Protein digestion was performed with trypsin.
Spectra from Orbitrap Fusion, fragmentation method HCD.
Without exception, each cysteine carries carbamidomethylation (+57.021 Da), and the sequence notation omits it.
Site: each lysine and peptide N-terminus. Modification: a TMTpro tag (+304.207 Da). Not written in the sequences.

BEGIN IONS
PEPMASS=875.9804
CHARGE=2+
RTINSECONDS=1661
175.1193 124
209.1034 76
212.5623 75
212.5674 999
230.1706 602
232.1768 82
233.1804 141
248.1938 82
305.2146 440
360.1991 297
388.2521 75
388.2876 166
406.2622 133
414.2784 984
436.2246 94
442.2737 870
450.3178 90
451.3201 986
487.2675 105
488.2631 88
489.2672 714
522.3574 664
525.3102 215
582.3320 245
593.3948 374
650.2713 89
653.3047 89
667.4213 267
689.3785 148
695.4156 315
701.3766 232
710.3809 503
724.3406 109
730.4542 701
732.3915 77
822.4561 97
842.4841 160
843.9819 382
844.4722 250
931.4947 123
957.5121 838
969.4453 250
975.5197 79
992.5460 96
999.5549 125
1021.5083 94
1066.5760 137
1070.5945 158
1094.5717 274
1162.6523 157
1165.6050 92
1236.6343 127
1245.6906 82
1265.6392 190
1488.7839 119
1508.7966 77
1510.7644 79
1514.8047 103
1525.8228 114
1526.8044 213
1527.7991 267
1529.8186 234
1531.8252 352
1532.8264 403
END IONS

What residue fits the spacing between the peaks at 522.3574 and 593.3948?
The difference is 71.0374, which corresponds to alanine (A), residue mass 71.0371.

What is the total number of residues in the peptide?
10 residues long.

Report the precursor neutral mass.
1749.946 Da, i.e. (m/z − 1.00728) × 2.

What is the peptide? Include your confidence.
HM[Oxidation]GLFDHAAK [99%]

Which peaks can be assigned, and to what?
| m/z | ion |
|---|---|
| 451.3201 | y1 |
| 522.3574 | y2 |
| 593.3948 | y3 |
| 730.4542 | y4 |
| 992.5460 | y6 |
| 1162.6523 | y8 |
| 442.2737 | b1 |
| 1021.5083 | b6 |
| 975.5197 | y6-NH3 |
| 488.2631 | y6-NH3 2+ |
| 1245.6906 | y9-CH4SO |
| 525.3102 | b2-CH4SO |
| 582.3320 | b3-CH4SO |
| 695.4156 | b4-CH4SO |
| 842.4841 | b5-CH4SO |
| 957.5121 | b6-CH4SO |
| 1094.5717 | b7-CH4SO |
| 1165.6050 | b8-CH4SO |
| 414.2784 | a1 |
| 843.9819 | parent-CH4SO 2+ |
| 305.2146 | intact tag |

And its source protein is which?
Isocitrate dehydrogenase [NAD] subunit alpha, mitochondrial (Idh3a, Q99NA5), residues 317 to 326.

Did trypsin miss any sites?
Missed sites: 0.

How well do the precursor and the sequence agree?
The calculated m/z equals 875.9814; accordingly, the error equals -1.1 ppm.